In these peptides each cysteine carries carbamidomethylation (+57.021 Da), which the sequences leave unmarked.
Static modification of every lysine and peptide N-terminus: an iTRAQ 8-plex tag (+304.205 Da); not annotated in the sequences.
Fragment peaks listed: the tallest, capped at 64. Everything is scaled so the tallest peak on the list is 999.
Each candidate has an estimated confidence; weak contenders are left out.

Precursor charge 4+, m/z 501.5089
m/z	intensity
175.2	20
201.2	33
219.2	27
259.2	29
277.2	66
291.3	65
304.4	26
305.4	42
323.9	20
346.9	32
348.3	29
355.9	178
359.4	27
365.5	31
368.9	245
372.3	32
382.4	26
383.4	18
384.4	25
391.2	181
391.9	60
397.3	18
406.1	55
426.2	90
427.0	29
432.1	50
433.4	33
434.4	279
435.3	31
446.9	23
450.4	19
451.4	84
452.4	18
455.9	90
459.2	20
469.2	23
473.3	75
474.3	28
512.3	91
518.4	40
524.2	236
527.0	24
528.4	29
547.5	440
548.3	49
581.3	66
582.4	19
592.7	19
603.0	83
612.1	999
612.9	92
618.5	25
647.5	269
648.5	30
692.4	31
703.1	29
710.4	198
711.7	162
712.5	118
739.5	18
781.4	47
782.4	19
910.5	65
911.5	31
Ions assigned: 451.4 [y_1 +K]; 368.9 [y_3^2 +ER]; 547.5 [y_6^2 +LED]; 612.1 [y_7^2 +E]; 647.5 [y_8^2 +A]; 711.7 [y_9^2 +E]; 524.2 [y_10^3 +M(+15.99)]; 434.4 [b_1 +E]; 581.3 [b_2 +M(+15.99)]; 710.4 [b_3 +E]; 355.9 [b_3^2]; 781.4 [b_4 +A]; 391.2 [b_4^2]; 910.5 [b_5 +E]; 455.9 [b_5^2]; 512.3 [b_6^2 +L]; 433.4 [y_1-H2O]; 603.0 [y_7-H2O^2]; 692.4 [b_3-H2O]; 426.2 [y_4^2 or y_8-H2O^3]; 435.3 [b_1 13C]; 452.4 [y_1 13C]; 582.4 [b_2 13C]; 782.4 [b_4 13C]; 911.5 [b_5 13C]
Putative peptide: EM(+15.99)EAELEDERK 99%
Formula: C69[13C]14H139N21[15N]2O31S; Calculated mass: 2002.0138 Da; Mass error: -3.7 ppm; Matched intensity: 74%; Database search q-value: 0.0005; Protein: Myosin-9 (Myh9, Q62812); Position in protein: 1594-1604; Observed mass: 2002.006 Da

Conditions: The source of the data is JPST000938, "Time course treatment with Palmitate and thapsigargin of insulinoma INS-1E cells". Sample: Rattus rattus. The protease used was trypsin. Which instrument and fragmentation? LTQ Orbitrap Velos and CID. The fragment scans are low resolution (about ±0.5 m/z).